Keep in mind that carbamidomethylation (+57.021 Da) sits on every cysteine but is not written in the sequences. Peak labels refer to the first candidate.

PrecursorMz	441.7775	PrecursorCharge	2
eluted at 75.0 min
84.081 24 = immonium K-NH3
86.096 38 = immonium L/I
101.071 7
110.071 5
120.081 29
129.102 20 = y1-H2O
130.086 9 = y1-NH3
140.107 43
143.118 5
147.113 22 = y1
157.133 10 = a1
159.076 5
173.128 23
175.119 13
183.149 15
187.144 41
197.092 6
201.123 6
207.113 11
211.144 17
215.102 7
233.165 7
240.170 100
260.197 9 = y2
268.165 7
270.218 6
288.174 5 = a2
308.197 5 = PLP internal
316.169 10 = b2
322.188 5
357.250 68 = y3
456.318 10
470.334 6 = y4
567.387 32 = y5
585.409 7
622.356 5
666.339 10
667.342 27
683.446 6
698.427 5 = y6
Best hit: K[+56.0262]MPLPLK - highly likely
PTMs: propionylation on K1 | Molecular formula: C42H75N9O9S | Monoisotopic mass: 881.5408 Da | Precursor mass error: -0.5 ppm | Share of listed intensity explained: 38% | Backbone bonds with an ion: 6 of 6 | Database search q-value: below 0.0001 | Source protein: Phenylalanine--tRNA ligase beta subunit (FARSB, Q9NSD9) | Position in protein: 467-473 | Taxon: Homo sapiens | Observed mass: 881.540 Da

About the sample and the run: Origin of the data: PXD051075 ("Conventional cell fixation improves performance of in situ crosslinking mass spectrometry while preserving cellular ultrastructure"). The study's record names Escherichia coli and Homo sapiens. Digest: trypsin. Instrument = Orbitrap Eclipse; fragmentation = HCD.